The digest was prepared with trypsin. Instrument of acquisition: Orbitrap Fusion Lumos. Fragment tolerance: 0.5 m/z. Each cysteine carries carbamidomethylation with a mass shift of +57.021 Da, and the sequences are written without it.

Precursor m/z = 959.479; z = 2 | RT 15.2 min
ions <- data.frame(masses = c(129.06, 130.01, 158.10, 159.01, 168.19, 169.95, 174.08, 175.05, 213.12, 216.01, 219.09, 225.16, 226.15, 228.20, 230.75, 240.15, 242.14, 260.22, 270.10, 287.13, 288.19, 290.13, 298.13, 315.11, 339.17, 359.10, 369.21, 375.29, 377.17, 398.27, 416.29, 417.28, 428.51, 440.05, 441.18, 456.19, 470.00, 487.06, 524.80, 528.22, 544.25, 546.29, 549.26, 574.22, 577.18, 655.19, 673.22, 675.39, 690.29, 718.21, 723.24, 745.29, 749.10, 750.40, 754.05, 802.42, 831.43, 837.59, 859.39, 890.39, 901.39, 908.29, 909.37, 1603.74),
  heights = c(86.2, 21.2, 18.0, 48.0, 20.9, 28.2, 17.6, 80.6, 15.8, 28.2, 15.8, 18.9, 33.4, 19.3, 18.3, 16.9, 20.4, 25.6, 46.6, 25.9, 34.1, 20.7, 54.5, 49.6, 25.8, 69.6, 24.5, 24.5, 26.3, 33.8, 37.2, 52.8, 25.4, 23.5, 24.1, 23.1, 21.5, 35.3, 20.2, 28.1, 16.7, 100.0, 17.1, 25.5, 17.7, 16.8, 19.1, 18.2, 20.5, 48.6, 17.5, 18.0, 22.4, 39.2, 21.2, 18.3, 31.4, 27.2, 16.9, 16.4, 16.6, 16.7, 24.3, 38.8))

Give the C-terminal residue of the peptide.
It is arginine (R).

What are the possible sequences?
{"KWTWAVEWLGDELER": "99%"}

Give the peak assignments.
175.05 y1 | 417.28 y3 | 546.29 y4 | 718.21 y6 | 831.43 y7 | 1603.74 y13 | 802.42 y13²⁺ | 315.11 b2 | 416.29 b3 | 673.22 b5 | 901.39 b7 | 544.25 b8²⁺ | 158.10 y1-NH3 | 528.22 y4-H2O | 298.13 b2-NH3 | 398.27 b3-H2O | 655.19 b5-H2O | 287.13 a2 or y2-NH3 | 574.22 a4 or y9²⁺ | 159.01 W immonium

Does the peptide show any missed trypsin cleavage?
Missed cleavages: 1; C-terminal to K1.

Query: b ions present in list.
b2, b3, b5, b7 and b8.

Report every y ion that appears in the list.
y1, y3, y4, y6, y7 and y13.